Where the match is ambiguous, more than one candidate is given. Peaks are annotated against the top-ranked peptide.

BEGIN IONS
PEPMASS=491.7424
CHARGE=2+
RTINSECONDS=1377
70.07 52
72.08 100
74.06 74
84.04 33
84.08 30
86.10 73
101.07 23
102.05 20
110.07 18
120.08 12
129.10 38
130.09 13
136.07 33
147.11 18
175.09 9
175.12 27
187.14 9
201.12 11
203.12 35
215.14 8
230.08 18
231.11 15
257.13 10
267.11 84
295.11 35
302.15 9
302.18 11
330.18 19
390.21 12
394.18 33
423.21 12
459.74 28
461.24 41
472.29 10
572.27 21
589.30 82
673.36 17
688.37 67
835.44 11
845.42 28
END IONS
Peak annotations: 72.08 imm(V) | 74.06 imm(T) | 84.04 imm(Q-NH3) | 101.07 imm(Q) | 120.08 imm(F) | 175.12 y1 | 231.11 b2-CH4SO | 267.11 a2 | 295.11 b2 | 330.18 b3-CH4SO | 390.21 y3 | 394.18 b3 | 459.74 p-CH4SO^2 | 461.24 y4 | 572.27 y5-NH3 | 589.30 y5 | 688.37 y6 | 835.44 y7
Shortlist:
* M[+15.9949]FVQANTR (confidence 99%)
Molecular formula: C41H67N13O13S
Precursor mass error: +0.0 ppm
Intensity explained: 60%
Protein match: Dipeptidyl peptidase 3 (DPP3, A0A671VIP8)
Location: 672-679
Organism: Sparus aurata
Observed mass: 981.470 Da
Order not shown by the fragments: N6-T7

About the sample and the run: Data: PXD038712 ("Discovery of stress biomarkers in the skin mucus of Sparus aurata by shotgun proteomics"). Species sampled: Sparus aurata. Digestion enzyme: trypsin. Instrument | Q Exactive.